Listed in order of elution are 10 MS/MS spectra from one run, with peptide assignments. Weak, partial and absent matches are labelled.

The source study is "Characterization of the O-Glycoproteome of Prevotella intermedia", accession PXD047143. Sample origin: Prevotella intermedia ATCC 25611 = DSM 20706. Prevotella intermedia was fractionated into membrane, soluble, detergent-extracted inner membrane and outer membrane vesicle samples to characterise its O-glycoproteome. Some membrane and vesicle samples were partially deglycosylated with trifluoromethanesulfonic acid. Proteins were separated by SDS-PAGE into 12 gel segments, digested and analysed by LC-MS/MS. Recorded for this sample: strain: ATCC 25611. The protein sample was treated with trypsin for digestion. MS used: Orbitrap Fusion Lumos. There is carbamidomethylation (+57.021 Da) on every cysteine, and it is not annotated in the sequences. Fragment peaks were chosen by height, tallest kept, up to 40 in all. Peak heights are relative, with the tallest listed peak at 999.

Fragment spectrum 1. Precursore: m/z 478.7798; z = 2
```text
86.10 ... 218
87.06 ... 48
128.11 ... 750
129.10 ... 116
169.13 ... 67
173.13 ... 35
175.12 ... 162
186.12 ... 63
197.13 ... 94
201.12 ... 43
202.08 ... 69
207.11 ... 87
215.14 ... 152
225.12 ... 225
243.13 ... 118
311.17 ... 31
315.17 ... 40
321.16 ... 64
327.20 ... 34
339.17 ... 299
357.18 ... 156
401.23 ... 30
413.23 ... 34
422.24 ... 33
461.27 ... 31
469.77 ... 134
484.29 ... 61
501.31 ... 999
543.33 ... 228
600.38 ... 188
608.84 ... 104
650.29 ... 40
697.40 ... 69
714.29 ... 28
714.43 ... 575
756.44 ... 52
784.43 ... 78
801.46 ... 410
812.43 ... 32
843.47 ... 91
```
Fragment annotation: 175.12 (y1); 501.31 (y4); 600.38 (y5); 714.43 (y6); 801.46 (y7); 401.23 (y7(2+)); 243.13 (b2); 357.18 (b3); 484.29 (y4-17); 697.40 (y6-17); 784.43 (y7-17); 225.12 (b2-18); 339.17 (b3-18); 128.11 (a1); 215.14 (a2); 469.77 (precursor-18(2+)); 169.13 (int(VP-28)); 197.13 (int(VP)); 202.08 (int(SN)); 311.17 (int(NVP)); 327.20 (int(PTK)); 86.10 (imm L/I); 87.06 (imm N)
Best hit: (ac)-ISNVPTKR (90%)
Elemental formula: C41H73N13O13
Mass error: -0.0 ppm
Residues the ladder does not order: P5-K7

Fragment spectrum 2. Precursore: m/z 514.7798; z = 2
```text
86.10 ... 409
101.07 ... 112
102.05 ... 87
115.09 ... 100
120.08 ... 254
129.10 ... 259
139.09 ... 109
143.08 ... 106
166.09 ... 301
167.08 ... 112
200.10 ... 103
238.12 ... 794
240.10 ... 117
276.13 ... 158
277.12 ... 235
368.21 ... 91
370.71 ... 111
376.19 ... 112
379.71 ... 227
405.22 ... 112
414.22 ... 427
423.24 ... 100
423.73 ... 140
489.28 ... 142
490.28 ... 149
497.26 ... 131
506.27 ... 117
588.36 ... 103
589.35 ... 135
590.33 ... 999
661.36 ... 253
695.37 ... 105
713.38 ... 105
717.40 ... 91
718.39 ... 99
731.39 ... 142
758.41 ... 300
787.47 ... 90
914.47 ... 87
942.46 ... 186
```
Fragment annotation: 166.09 (y1); 368.21 (b6(2+)); 276.13 (y2-18); 277.12 (y2-17); 490.28 (b4-17); 588.36 (b5-18); 589.35 (b5-17); 717.40 (b6-18); 718.39 (b6-17); 423.24 (b7-18(2+)); 423.73 (b7-17(2+)); 101.07 (a1); 506.27 (precursor-17(2+)); 86.10 (imm L/I); 102.05 (imm E); 120.08 (imm F)
Best hit: QKHLVEQF (70%)

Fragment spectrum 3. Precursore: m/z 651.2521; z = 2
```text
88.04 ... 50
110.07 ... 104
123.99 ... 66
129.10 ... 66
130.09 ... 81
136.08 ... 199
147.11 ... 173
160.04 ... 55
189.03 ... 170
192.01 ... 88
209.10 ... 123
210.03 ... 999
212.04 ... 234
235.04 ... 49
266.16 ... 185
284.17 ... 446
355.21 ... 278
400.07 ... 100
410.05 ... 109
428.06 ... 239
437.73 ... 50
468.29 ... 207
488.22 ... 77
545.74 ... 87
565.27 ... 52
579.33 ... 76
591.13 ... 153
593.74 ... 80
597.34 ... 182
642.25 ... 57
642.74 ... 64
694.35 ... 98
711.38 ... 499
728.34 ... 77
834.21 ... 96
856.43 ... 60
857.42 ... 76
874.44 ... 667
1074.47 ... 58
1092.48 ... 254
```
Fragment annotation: 642.25 (precursor-17(2+)); 136.08 (imm Y); 642.74 (precursor-17(2+) iso1)
Best hit: EEEEGYEEMR via the M+1 peak (60%)

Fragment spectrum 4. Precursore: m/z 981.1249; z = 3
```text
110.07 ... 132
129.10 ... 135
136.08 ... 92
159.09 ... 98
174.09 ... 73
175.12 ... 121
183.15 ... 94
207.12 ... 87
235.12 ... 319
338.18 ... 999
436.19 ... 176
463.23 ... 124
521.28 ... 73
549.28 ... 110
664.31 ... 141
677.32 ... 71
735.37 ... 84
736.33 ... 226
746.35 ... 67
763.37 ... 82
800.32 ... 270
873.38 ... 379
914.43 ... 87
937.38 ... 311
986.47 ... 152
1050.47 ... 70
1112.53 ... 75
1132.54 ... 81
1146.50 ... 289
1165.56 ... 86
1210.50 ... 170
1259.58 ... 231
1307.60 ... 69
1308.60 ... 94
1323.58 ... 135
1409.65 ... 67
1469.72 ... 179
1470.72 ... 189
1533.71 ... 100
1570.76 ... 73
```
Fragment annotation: 175.12 (y1); 338.18 (y2); 800.32 (y6); 937.38 (y7); 1050.47 (y8); 1210.50 (y9); 1323.58 (y10); 1533.71 (y12); 436.19 (b4); 549.28 (b5); 664.31 (b6); 763.37 (b7); 1307.60 (b11); 736.33 (y6-64); 873.38 (y7-64); 986.47 (y8-64); 1146.50 (y9-64); 1259.58 (y10-64); 1469.72 (y12-64); 746.35 (b7-17); 174.09 (a2); 521.28 (a5); 207.12 (int(PH-28)); 235.12 (int(PH)); 463.23 (int(PHLD)); 677.32 (int(PHLDVD)); 110.07 (imm H); 136.08 (imm Y); 159.09 (imm W); 1308.60 (b11 iso1); 1470.72 (y12-64 iso1)
Best hit: NSPHLDVDKWDTPILCIHGE(me)M(ox)DYR (70%); NSPHLDVDKWDTPILCIHGEM(ox)D(me)YR (20%)

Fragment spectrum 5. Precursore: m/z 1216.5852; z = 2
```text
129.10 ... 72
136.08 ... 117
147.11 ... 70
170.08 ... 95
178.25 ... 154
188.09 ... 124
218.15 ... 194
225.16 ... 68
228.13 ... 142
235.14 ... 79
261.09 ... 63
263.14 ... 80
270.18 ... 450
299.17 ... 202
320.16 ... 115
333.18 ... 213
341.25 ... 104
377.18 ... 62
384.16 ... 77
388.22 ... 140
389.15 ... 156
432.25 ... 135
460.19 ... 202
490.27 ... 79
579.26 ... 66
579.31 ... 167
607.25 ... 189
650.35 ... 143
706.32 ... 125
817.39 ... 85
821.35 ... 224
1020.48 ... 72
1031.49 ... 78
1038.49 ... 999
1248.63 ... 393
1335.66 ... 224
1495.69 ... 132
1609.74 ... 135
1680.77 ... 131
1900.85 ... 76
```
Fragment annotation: 147.11 (y1); 218.15 (y2); 333.18 (y3); 432.25 (y4); 579.31 (y5); 650.35 (y6); 1038.49 (y9); 1248.63 (y11); 1335.66 (y12); 1495.69 (y13); 1609.74 (y14); 1680.77 (y15); 1900.85 (y17); 270.18 (b3); 1020.48 (y9-18); 129.10 (a2); 235.14 (int(VY-28)); 261.09 (int(PM(diox))); 263.14 (int(VY)); 320.16 (int(VYG)); 384.16 (int(YGY)); 389.15 (int(PM(diox)Q)); 460.19 (int(PM(diox)QA)); 607.25 (int(PM(diox)QAF)); 706.32 (int(PM(diox)QAFV)); 136.08 (imm Y)
Best hit: VGIVYGYANCSPLPM(diox)QAFVDAK (85%)
Elemental formula: C109H166N26O33S2
Mass error: +0.3 ppm
Residues the ladder does not order: V1-I3, V4-Y5, G6-Y7, P12-L13, P14-Q16

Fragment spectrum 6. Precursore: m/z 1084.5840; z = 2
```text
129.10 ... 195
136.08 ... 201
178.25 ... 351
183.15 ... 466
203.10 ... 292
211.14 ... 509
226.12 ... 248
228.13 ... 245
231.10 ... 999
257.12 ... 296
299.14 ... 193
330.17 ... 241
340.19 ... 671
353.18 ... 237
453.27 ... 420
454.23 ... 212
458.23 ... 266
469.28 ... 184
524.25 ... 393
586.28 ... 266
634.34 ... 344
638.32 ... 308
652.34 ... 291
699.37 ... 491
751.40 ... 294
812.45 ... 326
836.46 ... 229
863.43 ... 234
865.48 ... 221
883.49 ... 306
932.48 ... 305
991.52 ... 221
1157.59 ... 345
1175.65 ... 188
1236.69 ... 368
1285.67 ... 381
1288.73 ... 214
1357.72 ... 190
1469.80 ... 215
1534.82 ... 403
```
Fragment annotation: 634.34 (y5); 932.48 (y8); 1157.59 (y10); 1285.67 (y11); 1469.80 (y13); 231.10 (b2); 330.17 (b3); 458.23 (b4); 586.28 (b5); 699.37 (b6); 812.45 (b7); 883.49 (b8); 1236.69 (b11); 1534.82 (b14); 865.48 (b8-18); 203.10 (a2); 183.15 (int(PL-28)); 211.14 (int(PL)); 226.12 (int(PQ)); 228.13 (int(VQ)); 257.12 (int(QQ)); 299.14 (int(PSN)); 340.19 (int(PLE)); 453.27 (int(PLEL)); 454.23 (int(NPLE)); 469.28 (int(VQQL)); 524.25 (int(PQPSN)); 638.32 (int(PSNPLE)); 136.08 (imm Y)
Best hit: SE(me)VQQLLAKPQPSNPLELY (90%)
Elemental formula: C98H158N24O31
Mass error: +0.4 ppm
Residues the ladder does not order: S1-E2, P10-Q11, P12-N14, P15-Y19

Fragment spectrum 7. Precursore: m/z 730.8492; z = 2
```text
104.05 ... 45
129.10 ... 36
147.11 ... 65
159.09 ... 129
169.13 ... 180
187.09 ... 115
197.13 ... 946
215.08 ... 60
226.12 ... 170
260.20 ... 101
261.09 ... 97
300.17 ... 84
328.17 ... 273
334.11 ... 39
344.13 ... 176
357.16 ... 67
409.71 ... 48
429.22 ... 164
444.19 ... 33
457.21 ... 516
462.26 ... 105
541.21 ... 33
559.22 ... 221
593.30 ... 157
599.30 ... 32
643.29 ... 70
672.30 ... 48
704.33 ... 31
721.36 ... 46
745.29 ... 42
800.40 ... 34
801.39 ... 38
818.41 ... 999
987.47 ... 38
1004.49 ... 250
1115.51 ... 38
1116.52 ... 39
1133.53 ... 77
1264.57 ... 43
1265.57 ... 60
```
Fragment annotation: 147.11 (y1); 260.20 (y2); 462.26 (y4); 593.30 (y5); 721.36 (y6); 818.41 (y7); 409.71 (y7(2+)); 1004.49 (y8); 1133.53 (y9); 1264.57 (y10); 197.13 (b2); 328.17 (b3); 457.21 (b4); 643.29 (b5); 129.10 (y1-18); 704.33 (y6-17); 800.40 (y7-18); 987.47 (y8-17); 1115.51 (y9-18); 169.13 (a2); 300.17 (a3); 429.22 (a4); 226.12 (int(PQ)); 261.09 (int(ME)); 334.11 (int(MSD)); 357.16 (int(PQM)); 444.19 (int(PQMS)); 559.22 (int(PQMSD)); 672.30 (int(PQMSDL)); 104.05 (imm M); 159.09 (imm W); 1116.52 (y9-18 iso1); 1265.57 (y10 iso1)
Best hit: (+26)-LGMEWPQMSDLK (90%)
Mass error: -0.1 ppm
Residues the ladder does not order: L1-G2, S9-D10

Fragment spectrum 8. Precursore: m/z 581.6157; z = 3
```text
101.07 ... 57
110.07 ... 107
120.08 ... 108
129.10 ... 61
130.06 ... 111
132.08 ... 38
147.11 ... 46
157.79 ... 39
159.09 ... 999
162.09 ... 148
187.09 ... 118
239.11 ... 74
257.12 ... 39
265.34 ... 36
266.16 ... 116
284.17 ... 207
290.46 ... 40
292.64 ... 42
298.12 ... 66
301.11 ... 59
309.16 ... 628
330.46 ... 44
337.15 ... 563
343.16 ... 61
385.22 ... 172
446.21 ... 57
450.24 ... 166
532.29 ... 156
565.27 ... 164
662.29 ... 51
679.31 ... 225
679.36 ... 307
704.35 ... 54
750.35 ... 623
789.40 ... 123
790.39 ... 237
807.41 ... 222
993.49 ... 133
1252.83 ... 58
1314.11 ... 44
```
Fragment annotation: 147.11 (y1); 284.17 (y2); 385.22 (y3); 532.29 (y4); 679.36 (y5); 807.41 (y6); 993.49 (y7); 337.15 (b2); 450.24 (b3); 565.27 (b4); 679.31 (b5); 750.35 (b6); 129.10 (y1-18); 266.16 (y2-18); 789.40 (y6-18); 790.39 (y6-17); 309.16 (a2); 239.11 (int(TH)); 301.11 (int(DNA)); 343.16 (int(IDN)); 101.07 (imm Q); 110.07 (imm H); 120.08 (imm F); 159.09 (imm W)
Best hit: (+26)-FYIDNAWQFFTHK (90%)
Mass error: -0.0 ppm
Residues the ladder does not order: F1-Y2

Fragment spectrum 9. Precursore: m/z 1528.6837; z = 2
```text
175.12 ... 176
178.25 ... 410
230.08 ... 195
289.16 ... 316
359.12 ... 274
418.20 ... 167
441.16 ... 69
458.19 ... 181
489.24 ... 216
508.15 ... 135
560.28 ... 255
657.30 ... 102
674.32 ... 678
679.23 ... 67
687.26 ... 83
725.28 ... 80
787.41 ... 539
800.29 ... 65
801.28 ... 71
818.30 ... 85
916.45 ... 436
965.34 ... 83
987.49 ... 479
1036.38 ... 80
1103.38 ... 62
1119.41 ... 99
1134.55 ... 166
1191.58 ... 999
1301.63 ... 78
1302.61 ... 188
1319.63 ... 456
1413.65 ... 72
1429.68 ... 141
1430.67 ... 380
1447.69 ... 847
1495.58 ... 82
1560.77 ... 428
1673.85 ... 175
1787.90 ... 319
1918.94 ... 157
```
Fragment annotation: 175.12 (y1); 289.16 (y2); 418.20 (y3); 489.24 (y4); 560.28 (y5); 674.32 (y6); 787.41 (y7); 916.45 (y8); 987.49 (y9); 1134.55 (y10); 1191.58 (y11); 1319.63 (y12); 1447.69 (y13); 1560.77 (y14); 1673.85 (y15); 1787.90 (y16); 1918.94 (y17); 1413.65 (y25(2+)); 230.08 (b2); 359.12 (b3); 458.19 (b4); 687.26 (b6); 818.30 (b7); 965.34 (b8); 1036.38 (b9); 1495.58 (b13); 657.30 (y6-17); 1301.63 (y12-18); 1302.61 (y12-17); 1429.68 (y13-18); 1430.67 (y13-17); 441.16 (b4-17); 800.29 (b7-18); 801.28 (b7-17); 1119.41 (b10-18); 508.15 (int(NDMM(ox)))
Best hit: DNEVNDMM(ox)ATMNLIQQGFAEINAAENR via the M+1 peak (98%)
Elemental formula: C124H199N37O47S3
From protein: Lipoprotein (CTI16_02160, A0A0T7AN79)
Residues: 42-68
Residues the ladder does not order: D1-N2, N5-D6

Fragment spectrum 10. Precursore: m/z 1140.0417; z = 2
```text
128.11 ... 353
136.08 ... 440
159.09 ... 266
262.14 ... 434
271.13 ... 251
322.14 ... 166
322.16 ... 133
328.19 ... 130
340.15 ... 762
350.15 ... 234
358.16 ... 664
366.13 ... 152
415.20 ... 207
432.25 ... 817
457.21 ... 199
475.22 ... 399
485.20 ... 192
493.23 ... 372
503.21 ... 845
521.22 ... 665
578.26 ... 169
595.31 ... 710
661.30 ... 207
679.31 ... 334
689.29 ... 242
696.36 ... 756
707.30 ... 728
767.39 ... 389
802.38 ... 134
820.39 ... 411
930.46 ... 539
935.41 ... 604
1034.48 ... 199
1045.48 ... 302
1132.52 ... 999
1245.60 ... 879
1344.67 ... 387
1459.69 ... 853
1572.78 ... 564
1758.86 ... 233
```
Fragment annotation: 262.14 (y2); 432.25 (y4); 595.31 (y5); 696.36 (y6); 767.39 (y7); 930.46 (y8); 1045.48 (y9); 1132.52 (y10); 1245.60 (y11); 1344.67 (y12); 1459.69 (y13); 1572.78 (y14); 1758.86 (y15); 322.14 (int(TYG)); 322.16 (int(YW-28)); 328.19 (int(LDV)); 350.15 (int(YW)); 366.13 (int(SDY)); 415.20 (int(WLD)); 578.26 (int(YWLD)); 136.08 (imm Y); 159.09 (imm W)
Best hit: (carb)-LNSYWLDVLSDYATYGIDK (45%)